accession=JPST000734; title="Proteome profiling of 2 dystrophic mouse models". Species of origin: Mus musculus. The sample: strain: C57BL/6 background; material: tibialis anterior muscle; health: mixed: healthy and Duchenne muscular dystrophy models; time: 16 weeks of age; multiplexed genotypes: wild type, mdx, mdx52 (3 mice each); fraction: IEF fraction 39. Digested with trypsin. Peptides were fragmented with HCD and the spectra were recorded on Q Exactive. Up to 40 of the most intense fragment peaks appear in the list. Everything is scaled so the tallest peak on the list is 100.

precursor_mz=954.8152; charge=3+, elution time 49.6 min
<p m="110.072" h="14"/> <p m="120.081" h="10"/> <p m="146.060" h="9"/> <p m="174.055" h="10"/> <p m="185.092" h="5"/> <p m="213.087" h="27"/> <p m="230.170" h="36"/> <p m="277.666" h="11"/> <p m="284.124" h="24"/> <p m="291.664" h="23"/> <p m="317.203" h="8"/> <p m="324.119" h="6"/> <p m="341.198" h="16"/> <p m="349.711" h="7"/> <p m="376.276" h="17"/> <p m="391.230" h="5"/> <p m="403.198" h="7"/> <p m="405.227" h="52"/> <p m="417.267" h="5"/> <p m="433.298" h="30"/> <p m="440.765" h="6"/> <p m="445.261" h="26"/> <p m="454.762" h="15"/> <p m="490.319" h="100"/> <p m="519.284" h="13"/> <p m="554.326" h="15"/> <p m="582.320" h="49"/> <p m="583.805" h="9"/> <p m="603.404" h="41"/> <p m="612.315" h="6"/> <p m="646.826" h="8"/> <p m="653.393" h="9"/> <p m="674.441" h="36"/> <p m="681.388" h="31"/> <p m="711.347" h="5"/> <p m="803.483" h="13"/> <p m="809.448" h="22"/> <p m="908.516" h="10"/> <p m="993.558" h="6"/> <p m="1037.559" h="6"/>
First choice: (tmt)-SQHVQVEEGSEPDAFW(kyn)EALGGK(tmt)
Estimated probability: 90%
PTMs: a TMT 6/10/11-plex tag on the N-terminus, oxidation to kynurenine on W16 and a TMT 6/10/11-plex tag on K22; Theoretical neutral mass: 2861.4237 Da; Error: +0.0 ppm; Cleavages seen: 16 of 21; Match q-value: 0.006; From protein: Gelsolin (Gsn, P13020); Residues the ladder does not order: S10-F15
Fragment assignments: {"imm. H": 110.072, "imm. F": 120.081, "int PD-CO": 185.092, "int PD": 213.087, "tag ion": 230.170, "int PDA": 284.124, "b3(2+)": 291.664, "b1": 317.203, "b4(2+)": 341.198, "y1": 376.276, "b5(2+)": 405.227, "a2": 417.267, "y2": 433.298, "b2": 445.261, "b6(2+)": 454.762, "y3": 490.319, "b7(2+)": 519.284, "a3": 554.326, "b3": 582.320, "b8(2+)": 583.805, "y4": 603.404, "b9(2+)": 612.315, "b10-H2O(2+)": 646.826, "a4": 653.393, "y5": 674.441, "b4": 681.388, "b11-H2O(2+)": 711.347, "y6": 803.483, "b5": 809.448, "b6": 908.516, "y7": 993.558, "b7": 1037.559}